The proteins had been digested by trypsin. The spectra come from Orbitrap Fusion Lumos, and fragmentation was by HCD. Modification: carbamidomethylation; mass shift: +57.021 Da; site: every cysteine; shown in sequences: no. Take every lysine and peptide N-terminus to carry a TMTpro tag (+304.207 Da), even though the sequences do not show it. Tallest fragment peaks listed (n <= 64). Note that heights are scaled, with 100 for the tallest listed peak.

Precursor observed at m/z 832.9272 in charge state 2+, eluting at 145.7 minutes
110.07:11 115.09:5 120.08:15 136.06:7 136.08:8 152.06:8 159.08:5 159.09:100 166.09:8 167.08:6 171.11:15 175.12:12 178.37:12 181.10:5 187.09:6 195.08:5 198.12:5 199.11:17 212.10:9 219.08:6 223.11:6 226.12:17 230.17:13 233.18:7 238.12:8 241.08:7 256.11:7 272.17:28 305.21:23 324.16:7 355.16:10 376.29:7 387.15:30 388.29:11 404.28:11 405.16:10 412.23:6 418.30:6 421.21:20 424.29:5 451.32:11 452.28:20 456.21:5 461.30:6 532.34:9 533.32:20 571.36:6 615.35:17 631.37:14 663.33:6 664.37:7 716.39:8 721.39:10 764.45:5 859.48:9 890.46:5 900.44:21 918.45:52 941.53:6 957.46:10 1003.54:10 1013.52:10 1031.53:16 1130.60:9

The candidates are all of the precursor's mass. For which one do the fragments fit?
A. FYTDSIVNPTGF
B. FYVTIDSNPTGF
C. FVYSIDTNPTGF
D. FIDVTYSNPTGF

A
Ion types: b and y; matched: 10 for A, 7 for B, 6 for C and 6 for D.

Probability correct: 99%
Fragment matches: 166.09 (y1 +F); 223.11 (y2 +G); 324.16 (y3 +T); 421.21 (y4 +P); 452.28 (b1 +F); 615.35 (b2 +Y); 716.39 (b3 +T); 918.45 (b5 +DS); 1031.53 (b6 +I); 1130.60 (b7 +V); 900.44 (b5-H2O); 1013.52 (b6-H2O); 424.29 (a1); 890.46 (a5); 1003.54 (a6); 120.08 (Imm-F); 136.08 (Imm-Y); 305.21 (whole tag)